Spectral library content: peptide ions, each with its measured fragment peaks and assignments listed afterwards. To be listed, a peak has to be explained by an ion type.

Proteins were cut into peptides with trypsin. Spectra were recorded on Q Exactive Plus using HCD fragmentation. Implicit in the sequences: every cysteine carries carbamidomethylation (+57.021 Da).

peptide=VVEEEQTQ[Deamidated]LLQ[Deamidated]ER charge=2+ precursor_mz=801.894
1) 171.148|100.0 (a2+)
2) 199.143|68.9 (b2+)
3) 1404.644|58.7 (y11+)
4) 889.458|51.4 (y7+)
5) 1275.607|49.9 (y10+)
6) 1146.561|42.2 (y9+)
7) 1017.516|39.2 (y8+)
8) 788.414|33.6 (y6+)
9) 546.285|31.2 (y4+)
10) 304.161|28.9 (y2+)
11) 175.118|26.4 (y1+)
12) 659.370|25.1 (y5+)
13) 433.202|24.3 (y3+)
14) 229.118|20.3 (internal VE)
15) 259.091|20.2 (internal EE)
16) 328.185|20.1 (b3+)
17) 201.121|17.3 (internal VE-CO)
18) 241.079|16.6 (internal EE-H2O)
19) 1000.482|14.6 (y8-NH3+)
20) 1258.573|12.3 (y10-NH3+)
21) 999.504|12.2 (y8-H2O+)
22) 457.227|12.1 (b4+)
Reliability: near certain, 99%

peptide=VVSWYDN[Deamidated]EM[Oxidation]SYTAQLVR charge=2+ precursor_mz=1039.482
1) 274.117|100.0 (internal SW)
2) 1379.639|84.9 (y12-CH4SO+)
3) 1443.637|82.5 (y12+)
4) 159.091|77.1 (immonium W)
5) 1264.612|74.5 (y11-CH4SO+)
6) 1328.609|61.4 (y11+)
7) 246.123|60.9 (internal SW-CO)
8) 687.411|59.2 (y6+)
9) 1542.700|57.0 (y13-CH4SO+)
10) 937.505|56.6 (y8+)
11) 171.148|50.2 (a2+)
12) 1020.542|50.1 (y9-CH4SO+)
13) 199.143|49.9 (b2+)
14) 1606.698|49.2 (y13+)
15) 1084.540|44.7 (y9+)
16) 175.118|42.2 (y1+)
17) 1149.583|41.3 (y10-CH4SO+)
18) 286.175|38.7 (b3+)
19) 850.473|36.0 (y7+)
20) 1213.583|35.5 (y10+)
21) 387.270|35.2 (y3+)
22) 586.364|35.1 (y5+)
23) 515.328|27.7 (y4+)
24) 454.244|23.9 (b4-H2O+)
25) 274.185|21.2 (y2+)
26) 437.179|20.9 (internal SWY)
27) 268.164|20.2 (b3-H2O+)
28) 1815.809|13.6 (y15-CH4SO+)
29) 552.205|12.6 (internal SWYD)
30) 536.249|11.1 (internal VSWY)
31) 1425.633|10.9 (y12-H2O+)
32) 1426.618|9.5 (y12-NH3+)
33) 803.853|9.3 (y13++)
Reliability: near certain, 99%

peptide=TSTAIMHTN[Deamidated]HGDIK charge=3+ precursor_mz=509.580
1) 129.102|100.0 (y1-H2O+)
2) 147.112|78.3 (y1+)
3) 260.196|62.7 (y2+)
4) 161.092|57.1 (a2+)
5) 130.086|43.0 (y1-NH3+)
6) 110.071|35.0 (immonium H)
7) 189.087|30.2 (b2+)
8) 785.375|21.0 (y7+)
9) 569.305|20.6 (y5+)
10) 922.436|18.0 (y8+)
11) 173.092|17.6 (internal TA)
12) 171.076|16.4 (b2-H2O+)
13) 1053.478|15.7 (y9+)
14) 145.097|13.2 (internal TA-CO)
15) 461.719|13.0 (y8++)
16) 527.246|11.1 (y9++)
17) 619.305|10.6 (y11++)
18) 286.175|10.3 (internal TAI)
19) 669.823|10.2 (y12++)
20) 269.104|9.4 (internal MH)
21) 272.122|9.2 (b3-H2O+)
Reliability: very likely, 95%

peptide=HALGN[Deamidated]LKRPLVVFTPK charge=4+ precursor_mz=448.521
1) 244.164|100.0 (y2+)
2) 209.102|94.7 (b2+)
3) 129.101|91.4 (y1-H2O+)
4) 147.112|52.1 (y1+)
5) 157.132|52.0 (internal AL-CO)
6) 494.231|45.3 (b5+)
7) 130.085|36.8 (y1-NH3+)
8) 600.861|32.3 (b11++)
9) 181.107|28.1 (a2+)
10) 226.153|27.4 (y2-H2O+)
11) 551.325|23.0 (b10++)
12) 492.277|21.7 (y4+)
13) 650.397|21.1 (b12++)
14) 304.176|20.1 (b3-H2O+)
15) 591.346|19.8 (y5+)
16) 474.270|18.7 (y4-H2O+)
17) 185.127|17.2 (internal AL)
18) 345.212|15.4 (y3+)
19) 322.184|14.8 (b3+)
20) 592.875|13.0 (y10++)
Reliability: very likely, 95%